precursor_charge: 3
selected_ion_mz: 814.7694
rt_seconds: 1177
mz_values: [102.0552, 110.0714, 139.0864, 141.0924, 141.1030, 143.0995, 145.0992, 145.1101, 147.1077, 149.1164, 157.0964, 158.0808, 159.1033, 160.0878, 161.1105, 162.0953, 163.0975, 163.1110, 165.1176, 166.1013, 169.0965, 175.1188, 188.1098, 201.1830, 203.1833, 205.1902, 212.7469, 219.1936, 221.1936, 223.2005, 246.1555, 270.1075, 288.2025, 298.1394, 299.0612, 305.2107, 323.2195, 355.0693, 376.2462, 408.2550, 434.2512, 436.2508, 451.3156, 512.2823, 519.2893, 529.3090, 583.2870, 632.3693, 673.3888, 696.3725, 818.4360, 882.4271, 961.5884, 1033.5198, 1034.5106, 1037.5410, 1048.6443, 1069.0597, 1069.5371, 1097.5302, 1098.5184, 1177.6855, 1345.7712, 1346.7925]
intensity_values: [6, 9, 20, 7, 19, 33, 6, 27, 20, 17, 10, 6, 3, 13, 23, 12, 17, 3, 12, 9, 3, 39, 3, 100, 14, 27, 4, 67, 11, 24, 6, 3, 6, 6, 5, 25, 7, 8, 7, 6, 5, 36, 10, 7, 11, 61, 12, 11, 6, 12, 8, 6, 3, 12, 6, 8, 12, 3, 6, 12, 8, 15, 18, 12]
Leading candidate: (itraq8)-MM(ox)LGETNPAESK(itraq8)PGSIR
How sure: highly likely
Not ruled out: none
Modified residues: an iTRAQ 8-plex tag on the N-terminus, oxidation on M2 and an iTRAQ 8-plex tag on K12 | Formula: C89[13C]14H176N28[15N]2O33S2 | Calculated mass: 2441.2868 Da | Explained intensity: 34% | Cleavages seen: 10 of 16 | Precursor neutral mass: 2441.286 Da | Order not fixed by the main ion series: G4-E5, T6-N7, P8-A9, S11-K12, P13-S15
Fragment matches: 529.3090 y5 | 175.1188 y1 | 436.2508 b1 | 305.2107 whole tag | 1345.7712 y10 | 1177.6855 y8 | 1048.6443 y7 | 583.2870 b2 | 1097.5302 b7 | 696.3725 b3 | 519.2893 b2-CH4SO | 632.3693 b3-CH4SO | 818.4360 b5-CH4SO | 512.2823 y5-NH3 | 1069.5371 b15-NH3 2+ | 673.3888 y10 2+ | 882.4271 b5 | 408.2550 a1 | 288.2025 y2 | 102.0552 immonium E | 298.1394 internal-PAE

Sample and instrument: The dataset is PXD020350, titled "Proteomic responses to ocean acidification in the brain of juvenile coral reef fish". Sample from Acanthochromis polyacanthus. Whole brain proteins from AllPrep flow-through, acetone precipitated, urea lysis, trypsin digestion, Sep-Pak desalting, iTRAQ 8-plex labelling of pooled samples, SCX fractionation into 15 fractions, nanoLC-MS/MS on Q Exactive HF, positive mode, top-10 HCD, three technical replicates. The sample: material: whole brain; time: juvenile, 5 weeks old; extract: protein, tryptic peptides, SCX fractionated; mixed channels: control and elevated CO2 (short-term, long-term, inter-generational) for sensitive and tolerant parental phenotypes. The proteins were cleaved with trypsin. Acquisition instrument: Q Exactive HF.